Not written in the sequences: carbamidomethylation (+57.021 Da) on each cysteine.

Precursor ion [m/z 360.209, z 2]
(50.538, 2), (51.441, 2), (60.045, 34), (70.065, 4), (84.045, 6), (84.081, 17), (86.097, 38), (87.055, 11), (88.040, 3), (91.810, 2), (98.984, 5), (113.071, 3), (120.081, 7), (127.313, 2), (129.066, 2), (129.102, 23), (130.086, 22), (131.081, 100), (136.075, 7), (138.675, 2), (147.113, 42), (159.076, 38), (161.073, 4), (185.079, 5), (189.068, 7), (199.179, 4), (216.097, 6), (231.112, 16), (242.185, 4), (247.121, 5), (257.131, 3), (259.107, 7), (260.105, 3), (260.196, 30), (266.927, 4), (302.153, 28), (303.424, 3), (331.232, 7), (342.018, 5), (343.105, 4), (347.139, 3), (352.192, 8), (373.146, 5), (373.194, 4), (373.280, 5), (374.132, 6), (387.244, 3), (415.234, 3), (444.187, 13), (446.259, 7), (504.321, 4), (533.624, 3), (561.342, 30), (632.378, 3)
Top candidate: SAGMIIK
Reliability: 99%
Next best: none
Monoisotopic mass: 718.4047 Da
Share of listed intensity explained: 73%
Cleavages seen: 6 of 6
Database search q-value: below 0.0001
Species: Bacillus atrophaeus
Labelled peaks:
a(1) 60.045
imm K-NH3 84.081
imm L/I 86.097
internal AG 129.066
y(1)-H2O 129.102
y(1)-NH3 130.086
a(2) 131.081
y(1) 147.113
b(2) 159.076
internal GM-CO 161.073
internal GM 189.068
b(3) 216.097
y(2)-H2O 242.185
internal AGM 260.105
y(2) 260.196
internal GMI 302.153
b(4) 347.139
y(3) 373.280
internal GMII 415.234
y(4) 504.321
y(5) 561.342
y(6) 632.378

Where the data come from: Taxonomy: Bacillus atrophaeus ATCC 9372. Recorded for this sample: strain: ATCC 9372; material: spores; extract: SDS-PAGE single band, trypsin digest. The digestion used trypsin. Instrument: Q Exactive HF.